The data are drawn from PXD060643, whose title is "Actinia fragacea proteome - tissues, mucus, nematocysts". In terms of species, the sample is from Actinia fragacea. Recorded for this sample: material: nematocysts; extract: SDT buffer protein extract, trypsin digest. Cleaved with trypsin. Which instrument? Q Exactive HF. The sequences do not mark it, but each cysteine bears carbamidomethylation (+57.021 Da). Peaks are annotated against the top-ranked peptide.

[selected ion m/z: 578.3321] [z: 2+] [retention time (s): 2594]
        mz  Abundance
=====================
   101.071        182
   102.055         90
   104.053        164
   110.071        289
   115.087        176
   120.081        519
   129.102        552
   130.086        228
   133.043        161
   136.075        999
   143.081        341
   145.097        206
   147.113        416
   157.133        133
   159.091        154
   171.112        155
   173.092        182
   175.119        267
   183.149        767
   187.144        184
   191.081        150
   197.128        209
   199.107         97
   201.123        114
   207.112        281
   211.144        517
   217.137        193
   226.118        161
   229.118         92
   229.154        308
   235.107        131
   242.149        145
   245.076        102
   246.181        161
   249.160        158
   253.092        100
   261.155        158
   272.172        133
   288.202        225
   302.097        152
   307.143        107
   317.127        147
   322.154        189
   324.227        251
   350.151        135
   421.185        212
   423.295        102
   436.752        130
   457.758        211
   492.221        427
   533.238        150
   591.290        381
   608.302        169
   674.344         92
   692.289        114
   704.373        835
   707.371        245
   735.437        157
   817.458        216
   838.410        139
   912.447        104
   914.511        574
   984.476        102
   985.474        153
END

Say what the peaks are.
147.11: y1 +K
261.16: y2 +N
421.19: y3 +C
492.22: y4 +A
591.29: y5 +V
704.37: y6 +L
817.46: y7 +I
914.51: y8 +P
457.76: y8^2+
143.08: b2 +AA
242.15: b3 +V
129.10: y1-H2O
130.09: y1-NH3
115.09: a2
324.23: int. PIL
423.30: int. VPIL
133.04: immonium C(cam)

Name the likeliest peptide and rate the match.
AAVPILVACNK
Estimated probability: 99%
Other candidates: none close